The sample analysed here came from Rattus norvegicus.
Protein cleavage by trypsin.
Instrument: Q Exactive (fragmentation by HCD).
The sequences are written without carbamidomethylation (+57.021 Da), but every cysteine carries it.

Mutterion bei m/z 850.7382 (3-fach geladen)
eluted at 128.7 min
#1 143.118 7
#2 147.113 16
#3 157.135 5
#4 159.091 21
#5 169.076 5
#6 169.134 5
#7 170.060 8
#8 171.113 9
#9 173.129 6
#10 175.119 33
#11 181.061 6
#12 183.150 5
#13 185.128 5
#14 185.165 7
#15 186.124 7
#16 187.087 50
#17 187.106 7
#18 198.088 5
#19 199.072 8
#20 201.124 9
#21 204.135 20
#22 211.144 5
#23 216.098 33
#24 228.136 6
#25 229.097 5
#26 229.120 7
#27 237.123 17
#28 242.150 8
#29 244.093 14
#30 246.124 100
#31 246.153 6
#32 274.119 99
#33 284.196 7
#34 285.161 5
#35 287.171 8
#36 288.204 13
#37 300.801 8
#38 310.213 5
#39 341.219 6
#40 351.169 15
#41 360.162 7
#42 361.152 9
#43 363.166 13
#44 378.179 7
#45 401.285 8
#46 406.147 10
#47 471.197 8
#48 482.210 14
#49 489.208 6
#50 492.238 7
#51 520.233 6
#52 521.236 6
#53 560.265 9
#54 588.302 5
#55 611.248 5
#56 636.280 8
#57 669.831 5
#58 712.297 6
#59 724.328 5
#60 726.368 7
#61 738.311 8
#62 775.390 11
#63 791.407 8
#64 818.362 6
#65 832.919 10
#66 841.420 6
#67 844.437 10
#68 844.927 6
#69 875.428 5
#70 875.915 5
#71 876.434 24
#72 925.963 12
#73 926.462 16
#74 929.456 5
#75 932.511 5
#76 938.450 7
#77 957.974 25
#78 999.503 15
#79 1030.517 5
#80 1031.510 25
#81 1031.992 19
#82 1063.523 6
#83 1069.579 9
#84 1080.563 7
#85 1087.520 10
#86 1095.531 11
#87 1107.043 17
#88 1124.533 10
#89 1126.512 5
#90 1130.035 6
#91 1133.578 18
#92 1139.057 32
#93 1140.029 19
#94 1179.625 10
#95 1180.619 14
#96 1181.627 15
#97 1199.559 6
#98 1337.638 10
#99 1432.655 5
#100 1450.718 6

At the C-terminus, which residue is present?
K (lysine).

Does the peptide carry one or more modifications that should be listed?
Yes. The peptide carries the following: oxidation on M20.

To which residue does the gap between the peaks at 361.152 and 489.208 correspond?
That is a gap of 128.056, so it matches glutamine (Q) (residue mass 128.059).

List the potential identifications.
SWSQFYSDVLGRPTTLTEMM(ox)GK
P(correct): 0.95
Alternatives: none found

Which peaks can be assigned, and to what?
y1 at 147.113 | y2 at 204.135 | y3 at 351.169 | y4 at 482.210 | y5 at 611.248 | y6 at 712.297 | y10 at 1124.533 | y12 at 1337.638 | y13 at 1450.718 | y15 2+ at 832.919 | y16 2+ at 876.434 | y17 2+ at 957.974 | y18 2+ at 1031.510 | y19 2+ at 1095.531 | y20 2+ at 1139.057 | b2 at 274.119 | b3 at 361.152 | b4 at 489.208 | b5 at 636.280 | y2-H2O at 186.124 | y2-NH3 at 187.106 | y3-CH4SO at 287.171 | y16-CH4SO 2+ at 844.437 | y17-CH4SO 2+ at 925.963 | y18-CH4SO 2+ at 999.503 | y20-CH4SO 2+ at 1107.043 | y20-H2O 2+ at 1130.035 | b4-H2O at 471.197 | a2 at 246.124 | int. LG-CO at 143.118 | int. LG at 171.113 | int. SQ-H2O at 198.088 | int. SQ at 216.098 | int. SQF at 363.166 | W immonium at 159.091 | y17-CH4SO 2+ isotope at 926.462

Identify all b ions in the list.
b2, b3, b4 and b5.

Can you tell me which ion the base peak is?
m/z 246.124 corresponds to a2, i.e. the first 2 residues (SW), charge 1+, minus CO.